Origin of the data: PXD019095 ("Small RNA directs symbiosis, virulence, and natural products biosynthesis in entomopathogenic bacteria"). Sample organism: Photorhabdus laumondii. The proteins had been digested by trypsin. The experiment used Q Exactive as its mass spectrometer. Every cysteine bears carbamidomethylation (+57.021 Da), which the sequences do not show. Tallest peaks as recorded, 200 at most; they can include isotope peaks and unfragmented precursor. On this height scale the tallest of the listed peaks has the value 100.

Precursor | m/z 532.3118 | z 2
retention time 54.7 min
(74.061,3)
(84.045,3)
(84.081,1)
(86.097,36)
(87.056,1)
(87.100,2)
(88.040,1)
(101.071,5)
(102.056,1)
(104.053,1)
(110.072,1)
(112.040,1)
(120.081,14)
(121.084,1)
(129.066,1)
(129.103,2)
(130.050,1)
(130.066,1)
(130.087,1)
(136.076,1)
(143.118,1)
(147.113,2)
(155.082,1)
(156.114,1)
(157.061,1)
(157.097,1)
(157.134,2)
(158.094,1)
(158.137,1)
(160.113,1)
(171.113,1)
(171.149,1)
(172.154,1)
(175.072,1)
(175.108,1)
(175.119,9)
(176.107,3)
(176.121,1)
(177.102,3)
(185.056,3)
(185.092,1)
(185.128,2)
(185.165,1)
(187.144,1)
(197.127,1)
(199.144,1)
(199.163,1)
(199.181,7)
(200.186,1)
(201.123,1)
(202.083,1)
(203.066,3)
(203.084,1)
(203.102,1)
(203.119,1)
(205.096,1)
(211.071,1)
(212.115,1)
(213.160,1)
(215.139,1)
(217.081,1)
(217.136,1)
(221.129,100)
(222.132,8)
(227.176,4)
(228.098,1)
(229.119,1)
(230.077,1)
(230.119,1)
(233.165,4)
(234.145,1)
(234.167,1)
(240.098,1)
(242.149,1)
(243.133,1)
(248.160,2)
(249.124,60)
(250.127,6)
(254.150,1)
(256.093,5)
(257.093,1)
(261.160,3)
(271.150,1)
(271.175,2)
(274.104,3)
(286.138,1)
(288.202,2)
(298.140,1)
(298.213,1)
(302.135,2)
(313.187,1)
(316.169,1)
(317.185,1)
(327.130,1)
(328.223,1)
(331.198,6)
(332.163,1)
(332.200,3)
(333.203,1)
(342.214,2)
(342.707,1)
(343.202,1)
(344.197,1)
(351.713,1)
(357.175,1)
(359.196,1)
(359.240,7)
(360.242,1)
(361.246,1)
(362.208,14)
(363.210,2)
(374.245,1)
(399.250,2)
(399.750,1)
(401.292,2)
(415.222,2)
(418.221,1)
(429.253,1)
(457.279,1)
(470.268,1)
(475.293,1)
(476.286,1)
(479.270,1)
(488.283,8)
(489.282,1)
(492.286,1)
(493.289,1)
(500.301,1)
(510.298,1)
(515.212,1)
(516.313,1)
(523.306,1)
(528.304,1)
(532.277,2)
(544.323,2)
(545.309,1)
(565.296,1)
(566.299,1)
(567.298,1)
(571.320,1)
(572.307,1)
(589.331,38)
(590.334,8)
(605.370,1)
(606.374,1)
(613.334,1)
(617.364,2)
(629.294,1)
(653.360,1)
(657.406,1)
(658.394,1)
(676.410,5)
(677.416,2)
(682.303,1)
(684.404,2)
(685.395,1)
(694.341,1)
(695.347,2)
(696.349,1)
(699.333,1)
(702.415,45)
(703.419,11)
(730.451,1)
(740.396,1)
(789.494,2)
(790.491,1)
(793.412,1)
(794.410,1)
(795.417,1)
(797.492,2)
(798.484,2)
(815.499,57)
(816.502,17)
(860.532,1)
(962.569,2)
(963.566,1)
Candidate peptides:
1. TFLLTEALR, secure
Elemental formula: C49H82N12O14 | Calculated mass: 1062.6073 Da | Error: +1.6 ppm | Intensity explained: 81% | Bond coverage: 8 of 8 | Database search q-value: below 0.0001 | Protein: L-aspartate oxidase (nadB, A0A6L9JUH5) | Organism: Photorhabdus laumondii
Annotation:
175.12	y1
288.20	y2
359.24	y3
488.28	y4
589.33	y5
702.42	y6
351.71	y6++
815.50	y7
962.57	y8
249.12	b2
362.21	b3
475.29	b4
158.09	y1-NH3
271.18	y2-NH3
342.21	y3-NH3
470.27	y4-H2O
571.32	y5-H2O
572.31	y5-NH3
684.40	y6-H2O
342.71	y6-H2O++
797.49	y7-H2O
399.25	y7-H2O++
344.20	b3-H2O
457.28	b4-H2O
74.06	a1
221.13	a2
523.31	p-H2O++
157.13	int. AL-CO
185.13	int. AL
187.14	int. LT-CO
197.13	int. LT-H2O
199.18	int. LL-CO
215.14	int. LT
227.18	int. LL
233.17	int. FL-CO
261.16	int. FL
302.14	int. TEA
328.22	int. LLT
374.25	int. FLL
415.22	int. LTEA
84.05	E-H2O immonium
86.10	L/I immonium
102.06	E immonium
120.08	F immonium
87.10	L/I immonium isotope
121.08	F immonium isotope
158.14	int. AL-CO isotope
176.12	y1 isotope
200.19	int. LL-CO isotope
222.13	a2 isotope
234.17	int. FL-CO isotope
250.13	b2 isotope
360.24	y3 isotope
363.21	b3 isotope
399.75	y7-H2O++ isotope
489.28	y4 isotope
590.33	y5 isotope
703.42	y6 isotope
798.48	y7-H2O isotope
816.50	y7 isotope
963.57	y8 isotope